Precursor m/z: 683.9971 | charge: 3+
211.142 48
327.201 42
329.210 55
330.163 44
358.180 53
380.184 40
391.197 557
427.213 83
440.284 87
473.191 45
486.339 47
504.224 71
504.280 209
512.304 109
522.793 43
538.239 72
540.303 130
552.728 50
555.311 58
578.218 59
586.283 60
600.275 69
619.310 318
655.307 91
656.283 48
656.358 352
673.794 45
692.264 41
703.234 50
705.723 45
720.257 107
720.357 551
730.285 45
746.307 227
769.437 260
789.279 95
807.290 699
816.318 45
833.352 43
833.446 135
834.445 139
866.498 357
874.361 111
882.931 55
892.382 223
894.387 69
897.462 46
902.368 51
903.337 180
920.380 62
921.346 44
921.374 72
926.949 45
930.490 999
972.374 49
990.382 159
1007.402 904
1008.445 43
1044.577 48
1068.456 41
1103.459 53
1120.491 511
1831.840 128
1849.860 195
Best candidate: SISSC[Carbamidomethyl]DKNDLPITDLPM[Oxidation]K
Certainty: high
Lower-ranked matches: none found
Modified residues: carbamidomethylation on C5 and oxidation on M17
Formula: C85H144N22O32S2
Precursor error: -3.1 ppm
Cleavages seen: 9 of 17
Neutral mass: 2048.969 Da
Order not fixed by the main ion series: S1-I2, S3-N8, P16-K18
Ion assignments: y3 = 391.197 | y4 = 504.280 | y5 = 619.310 | y6 = 720.357 | y7 = 833.446 | y8 = 930.490 | y16 = 1849.860 | b8 = 892.382 | b9 = 1007.402 | b10 = 1120.491 | y3-CH4SO = 327.201 | y4-CH4SO = 440.284 | y5-CH4SO = 555.311 | y6-CH4SO = 656.358 | y7-CH4SO = 769.437 | y8-CH4SO = 866.498 | y16-H2O = 1831.840 | b8-H2O = 874.361 | b9-NH3 = 990.382 | b10-NH3 = 1103.459 | b11-H2O++ = 600.275 | int(LP) = 211.142 | int(ITD) = 330.163 | int(LPM[Oxidation]) = 358.180 | int(PITDL) = 540.303 | y7 13C = 834.445

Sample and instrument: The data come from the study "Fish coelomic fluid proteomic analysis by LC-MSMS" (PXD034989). Protease used: trypsin. Measurements were performed with timsTOF Pro as the instrument.